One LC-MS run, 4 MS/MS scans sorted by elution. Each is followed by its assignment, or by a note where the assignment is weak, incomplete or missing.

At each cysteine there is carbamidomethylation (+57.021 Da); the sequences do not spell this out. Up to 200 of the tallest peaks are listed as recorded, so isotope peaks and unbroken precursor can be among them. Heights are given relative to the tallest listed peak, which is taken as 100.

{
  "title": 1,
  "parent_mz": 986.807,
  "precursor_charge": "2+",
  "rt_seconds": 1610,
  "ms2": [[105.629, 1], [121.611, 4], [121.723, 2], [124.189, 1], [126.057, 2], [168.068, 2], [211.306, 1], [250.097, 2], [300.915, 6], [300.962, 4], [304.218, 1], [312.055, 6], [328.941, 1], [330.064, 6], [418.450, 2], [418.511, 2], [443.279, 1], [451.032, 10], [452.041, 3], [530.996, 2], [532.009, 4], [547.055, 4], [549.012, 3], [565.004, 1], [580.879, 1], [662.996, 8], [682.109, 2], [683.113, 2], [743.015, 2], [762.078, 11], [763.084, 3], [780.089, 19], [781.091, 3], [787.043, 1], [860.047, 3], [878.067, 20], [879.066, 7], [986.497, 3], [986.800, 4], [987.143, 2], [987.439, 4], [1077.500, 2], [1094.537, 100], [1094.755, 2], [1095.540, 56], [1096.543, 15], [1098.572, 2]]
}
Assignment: none found

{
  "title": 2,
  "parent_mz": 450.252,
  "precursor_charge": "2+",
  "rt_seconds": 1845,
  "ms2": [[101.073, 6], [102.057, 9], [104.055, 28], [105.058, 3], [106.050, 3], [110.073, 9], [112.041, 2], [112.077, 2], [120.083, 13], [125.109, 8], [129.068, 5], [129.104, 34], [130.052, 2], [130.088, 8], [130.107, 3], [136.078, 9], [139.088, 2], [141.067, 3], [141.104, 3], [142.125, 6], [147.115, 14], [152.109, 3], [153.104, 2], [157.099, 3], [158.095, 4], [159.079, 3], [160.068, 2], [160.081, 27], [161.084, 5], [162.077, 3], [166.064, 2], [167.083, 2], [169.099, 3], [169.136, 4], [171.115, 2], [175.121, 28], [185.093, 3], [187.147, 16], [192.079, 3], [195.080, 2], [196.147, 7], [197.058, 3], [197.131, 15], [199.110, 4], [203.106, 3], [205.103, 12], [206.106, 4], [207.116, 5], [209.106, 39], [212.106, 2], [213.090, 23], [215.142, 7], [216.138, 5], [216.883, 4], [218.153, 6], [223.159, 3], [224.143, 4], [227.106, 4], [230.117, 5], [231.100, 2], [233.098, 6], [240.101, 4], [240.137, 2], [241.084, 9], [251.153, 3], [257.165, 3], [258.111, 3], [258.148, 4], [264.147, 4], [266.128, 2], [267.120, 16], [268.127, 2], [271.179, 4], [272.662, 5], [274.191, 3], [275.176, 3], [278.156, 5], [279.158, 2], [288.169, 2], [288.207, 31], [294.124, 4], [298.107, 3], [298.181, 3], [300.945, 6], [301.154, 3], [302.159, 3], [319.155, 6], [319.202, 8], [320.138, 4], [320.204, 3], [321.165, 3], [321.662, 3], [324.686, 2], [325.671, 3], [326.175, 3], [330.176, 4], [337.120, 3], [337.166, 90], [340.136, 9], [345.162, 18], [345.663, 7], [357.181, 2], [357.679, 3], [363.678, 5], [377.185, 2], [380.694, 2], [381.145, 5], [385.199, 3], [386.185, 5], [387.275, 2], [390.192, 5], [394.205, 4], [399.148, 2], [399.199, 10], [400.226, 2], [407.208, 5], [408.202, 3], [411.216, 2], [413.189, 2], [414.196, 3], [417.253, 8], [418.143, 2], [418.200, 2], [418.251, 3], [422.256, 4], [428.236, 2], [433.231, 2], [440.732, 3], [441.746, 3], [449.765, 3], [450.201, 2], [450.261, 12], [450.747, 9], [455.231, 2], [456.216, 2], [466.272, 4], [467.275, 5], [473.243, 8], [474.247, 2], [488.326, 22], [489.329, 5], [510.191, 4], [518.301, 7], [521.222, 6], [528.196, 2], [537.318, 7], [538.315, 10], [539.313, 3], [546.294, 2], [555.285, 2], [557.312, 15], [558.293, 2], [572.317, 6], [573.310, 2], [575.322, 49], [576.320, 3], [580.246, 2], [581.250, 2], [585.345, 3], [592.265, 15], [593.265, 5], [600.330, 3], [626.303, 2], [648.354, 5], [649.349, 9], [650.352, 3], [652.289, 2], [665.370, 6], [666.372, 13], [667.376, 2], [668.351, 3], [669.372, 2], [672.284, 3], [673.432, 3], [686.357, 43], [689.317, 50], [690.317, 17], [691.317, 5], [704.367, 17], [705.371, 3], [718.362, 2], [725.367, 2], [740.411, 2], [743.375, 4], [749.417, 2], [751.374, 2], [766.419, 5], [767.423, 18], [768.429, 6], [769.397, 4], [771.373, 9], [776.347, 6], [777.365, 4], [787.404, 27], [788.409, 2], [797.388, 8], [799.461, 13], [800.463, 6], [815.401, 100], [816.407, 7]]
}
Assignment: [Gln->pyro-Glu]-QQIIDTAK - tentative
What each peak is: 209.106 (y4-17^2+), 129.104 (y1-18), 147.115 (y1), 130.088 (y1-17), 319.202 (y3), 218.153 (y2), 101.073 (Imm-Q), 466.272 (b4), 240.101 (b2), 320.204 (y3 iso1), 130.107 (y1-18 iso1), 212.106 (a2), 112.041 (b1)

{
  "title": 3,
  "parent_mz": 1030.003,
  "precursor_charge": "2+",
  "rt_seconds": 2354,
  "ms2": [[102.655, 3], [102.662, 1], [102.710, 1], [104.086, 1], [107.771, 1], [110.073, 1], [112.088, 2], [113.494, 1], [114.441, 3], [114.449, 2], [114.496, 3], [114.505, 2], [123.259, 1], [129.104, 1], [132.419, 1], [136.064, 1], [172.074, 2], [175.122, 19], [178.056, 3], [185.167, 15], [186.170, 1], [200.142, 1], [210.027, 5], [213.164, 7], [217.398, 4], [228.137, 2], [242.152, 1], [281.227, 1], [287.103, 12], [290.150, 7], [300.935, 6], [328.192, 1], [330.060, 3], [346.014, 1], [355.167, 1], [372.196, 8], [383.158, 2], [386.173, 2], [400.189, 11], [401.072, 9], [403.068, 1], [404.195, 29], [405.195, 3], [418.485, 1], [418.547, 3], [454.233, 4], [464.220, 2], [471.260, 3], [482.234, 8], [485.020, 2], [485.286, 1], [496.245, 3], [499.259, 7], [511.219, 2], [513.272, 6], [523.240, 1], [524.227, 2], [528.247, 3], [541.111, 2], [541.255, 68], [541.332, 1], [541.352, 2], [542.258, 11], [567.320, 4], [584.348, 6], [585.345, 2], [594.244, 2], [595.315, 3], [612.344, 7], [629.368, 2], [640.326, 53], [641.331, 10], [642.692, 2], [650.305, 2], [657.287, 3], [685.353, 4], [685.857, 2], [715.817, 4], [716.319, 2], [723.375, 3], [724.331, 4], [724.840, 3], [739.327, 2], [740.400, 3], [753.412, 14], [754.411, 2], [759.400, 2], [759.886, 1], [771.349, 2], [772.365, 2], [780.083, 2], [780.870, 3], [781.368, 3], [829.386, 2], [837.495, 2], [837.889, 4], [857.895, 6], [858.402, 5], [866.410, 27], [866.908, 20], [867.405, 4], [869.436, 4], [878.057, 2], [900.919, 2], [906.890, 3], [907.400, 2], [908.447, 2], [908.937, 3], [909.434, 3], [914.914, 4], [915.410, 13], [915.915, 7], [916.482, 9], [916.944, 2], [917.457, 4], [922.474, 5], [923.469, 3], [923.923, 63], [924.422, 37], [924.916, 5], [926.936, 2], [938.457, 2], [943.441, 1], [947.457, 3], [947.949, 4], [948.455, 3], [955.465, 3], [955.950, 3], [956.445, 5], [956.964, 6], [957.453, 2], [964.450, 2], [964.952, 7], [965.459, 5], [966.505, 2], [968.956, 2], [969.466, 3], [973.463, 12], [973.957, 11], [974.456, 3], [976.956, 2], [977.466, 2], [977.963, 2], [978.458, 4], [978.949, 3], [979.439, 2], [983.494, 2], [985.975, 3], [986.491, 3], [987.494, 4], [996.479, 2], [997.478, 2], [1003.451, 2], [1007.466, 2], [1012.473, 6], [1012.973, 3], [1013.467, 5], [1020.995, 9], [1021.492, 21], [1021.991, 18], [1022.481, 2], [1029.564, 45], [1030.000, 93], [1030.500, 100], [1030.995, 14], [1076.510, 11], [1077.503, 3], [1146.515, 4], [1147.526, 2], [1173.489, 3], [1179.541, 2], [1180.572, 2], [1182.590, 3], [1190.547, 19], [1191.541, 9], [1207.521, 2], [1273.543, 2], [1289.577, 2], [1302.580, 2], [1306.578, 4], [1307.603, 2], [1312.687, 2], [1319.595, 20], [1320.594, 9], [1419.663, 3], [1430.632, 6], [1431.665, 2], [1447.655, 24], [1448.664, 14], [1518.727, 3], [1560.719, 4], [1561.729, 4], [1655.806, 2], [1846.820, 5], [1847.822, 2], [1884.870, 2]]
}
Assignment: unassigned

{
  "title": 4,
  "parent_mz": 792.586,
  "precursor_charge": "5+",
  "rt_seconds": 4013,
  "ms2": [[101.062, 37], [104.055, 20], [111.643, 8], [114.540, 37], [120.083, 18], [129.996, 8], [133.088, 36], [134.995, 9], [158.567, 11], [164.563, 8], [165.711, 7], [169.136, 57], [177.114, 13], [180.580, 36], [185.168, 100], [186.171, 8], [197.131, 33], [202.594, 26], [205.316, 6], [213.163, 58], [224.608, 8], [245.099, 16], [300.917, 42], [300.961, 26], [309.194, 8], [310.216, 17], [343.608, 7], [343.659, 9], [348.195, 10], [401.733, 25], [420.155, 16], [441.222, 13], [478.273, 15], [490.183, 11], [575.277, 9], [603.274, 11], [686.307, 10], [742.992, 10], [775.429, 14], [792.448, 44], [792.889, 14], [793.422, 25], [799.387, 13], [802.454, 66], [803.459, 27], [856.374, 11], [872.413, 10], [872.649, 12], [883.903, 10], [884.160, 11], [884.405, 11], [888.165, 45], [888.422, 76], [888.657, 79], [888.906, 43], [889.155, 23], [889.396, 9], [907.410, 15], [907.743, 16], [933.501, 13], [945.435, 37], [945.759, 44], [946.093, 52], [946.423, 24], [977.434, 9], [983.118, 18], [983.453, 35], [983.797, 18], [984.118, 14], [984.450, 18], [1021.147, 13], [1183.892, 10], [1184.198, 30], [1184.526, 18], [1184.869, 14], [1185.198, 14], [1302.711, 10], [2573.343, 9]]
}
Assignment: unidentified

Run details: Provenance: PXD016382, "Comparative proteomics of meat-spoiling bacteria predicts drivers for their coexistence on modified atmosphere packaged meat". Sample details: material: bacterial cells; medium: meat simulation medium; time: exponential growth phase. The enzyme used for digestion was trypsin. Data were collected with HCD fragmentation on Q Exactive HF-X.